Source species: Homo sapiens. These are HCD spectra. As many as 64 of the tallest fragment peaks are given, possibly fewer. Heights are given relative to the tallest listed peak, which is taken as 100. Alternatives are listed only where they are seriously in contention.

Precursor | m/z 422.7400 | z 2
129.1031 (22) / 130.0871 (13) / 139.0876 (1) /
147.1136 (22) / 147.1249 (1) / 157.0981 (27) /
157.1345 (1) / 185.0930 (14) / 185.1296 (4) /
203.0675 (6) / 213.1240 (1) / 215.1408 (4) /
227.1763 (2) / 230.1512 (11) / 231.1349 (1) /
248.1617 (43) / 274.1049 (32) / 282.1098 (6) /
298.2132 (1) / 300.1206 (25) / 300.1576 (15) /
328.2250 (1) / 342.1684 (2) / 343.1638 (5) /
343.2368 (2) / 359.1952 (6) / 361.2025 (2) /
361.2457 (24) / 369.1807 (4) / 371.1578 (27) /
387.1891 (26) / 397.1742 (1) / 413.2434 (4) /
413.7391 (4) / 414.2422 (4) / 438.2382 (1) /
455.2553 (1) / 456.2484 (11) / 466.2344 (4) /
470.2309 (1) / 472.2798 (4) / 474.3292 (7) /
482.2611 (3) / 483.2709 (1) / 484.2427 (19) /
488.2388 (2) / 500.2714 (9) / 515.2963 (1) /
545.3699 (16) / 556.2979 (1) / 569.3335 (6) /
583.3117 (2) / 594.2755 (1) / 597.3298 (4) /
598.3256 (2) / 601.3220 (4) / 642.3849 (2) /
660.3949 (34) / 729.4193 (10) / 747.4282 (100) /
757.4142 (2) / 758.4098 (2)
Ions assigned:
* 147.11 = y1+ +K
* 248.16 = y2+ +T
* 361.25 = y3+ +L
* 474.33 = y4+ +L
* 545.37 = y5+ +A
* 660.39 = y6+ +D
* 747.43 = y7+ +S
* 185.09 = b2+ +PS
* 300.12 = b3+ +D
* 371.16 = b4+ +A
* 484.24 = b5+ +L
* 597.33 = b6+ +L
* 129.10 = y1-H2O+
* 130.09 = y1-NH3+
* 230.15 = y2-H2O+
* 231.13 = y2-NH3+
* 343.24 = y3-H2O+
* 642.38 = y6-H2O+
* 729.42 = y7-H2O+
* 282.11 = b3-H2O+
* 466.23 = b5-H2O+
* 157.10 = a2+
* 343.16 = a4+
* 456.25 = a5+
* 569.33 = a6+
* 413.74 = p-H2O++
* 157.13 = int AL-CO
* 185.13 = int AL
* 203.07 = int SD
* 215.14 = int LT
* 227.18 = int LL
* 274.10 = int SDA
* 298.21 = int ALL
* 300.16 = int DAL
* 328.23 = int LLT
* 387.19 = int SDAL
* 413.24 = int DALL
Leading candidate: PSDALLTK
P(correct): 90%
PTMs: none; Monoisotopic mass: 843.4702 Da; Mass error: -5.6 ppm; Share of listed intensity explained: 90%; Species: Homo sapiens